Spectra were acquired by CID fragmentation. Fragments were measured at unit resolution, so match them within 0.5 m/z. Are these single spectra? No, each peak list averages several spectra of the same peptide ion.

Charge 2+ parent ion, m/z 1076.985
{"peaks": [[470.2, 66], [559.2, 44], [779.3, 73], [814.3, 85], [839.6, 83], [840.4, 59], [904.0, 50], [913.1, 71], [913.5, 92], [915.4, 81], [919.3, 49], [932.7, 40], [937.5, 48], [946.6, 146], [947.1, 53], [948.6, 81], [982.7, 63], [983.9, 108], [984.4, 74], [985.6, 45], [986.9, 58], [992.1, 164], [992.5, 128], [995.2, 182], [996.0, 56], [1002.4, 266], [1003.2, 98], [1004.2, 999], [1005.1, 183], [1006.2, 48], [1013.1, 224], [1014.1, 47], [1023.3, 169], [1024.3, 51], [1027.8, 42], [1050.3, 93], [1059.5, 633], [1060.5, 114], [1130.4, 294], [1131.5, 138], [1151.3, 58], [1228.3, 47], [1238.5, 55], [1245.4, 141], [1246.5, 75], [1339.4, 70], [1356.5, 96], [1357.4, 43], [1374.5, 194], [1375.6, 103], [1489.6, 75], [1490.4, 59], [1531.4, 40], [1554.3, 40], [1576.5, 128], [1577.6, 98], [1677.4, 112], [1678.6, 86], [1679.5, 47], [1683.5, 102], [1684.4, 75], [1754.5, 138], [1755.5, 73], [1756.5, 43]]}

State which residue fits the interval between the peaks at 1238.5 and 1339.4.
For a gap of 100.9, the match is threonine (T), with residue mass 101.0.

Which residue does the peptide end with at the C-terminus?
Lysine (K).

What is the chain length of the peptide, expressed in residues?
Residues: 20.

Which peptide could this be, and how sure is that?
1) VASAFTSDEDKSTSQEAHDK (99%)

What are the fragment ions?
470.2 y4
814.3 y7
915.4 y8
1002.4 y9
1130.4 y10
1245.4 y11
1374.5 y12
1489.6 y13
1576.5 y14
948.6 y17(2+)
992.1 y18(2+)
779.3 b8
1023.3 b10
1151.3 b11
1238.5 b12
1339.4 b13
1683.5 b16
1754.5 b17
1004.2 b19(2+)
984.4 y9-H2O
1228.3 y11-NH3
1356.5 y12-H2O
559.2 b6-H2O
985.6 y9-H2O isotope
1024.3 b10 isotope
1131.5 y10 isotope
1246.5 y11 isotope
1375.6 y12 isotope
1490.4 y13 isotope
1577.6 y14 isotope
1684.4 b16 isotope
1755.5 b17 isotope

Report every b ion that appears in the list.
b8, b10, b11, b12, b13, b16, b17 and b19.

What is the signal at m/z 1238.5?
What appears at m/z 1238.5 is b12, namely the first 12 residues (VASAFTSDEDKS), charge 1+.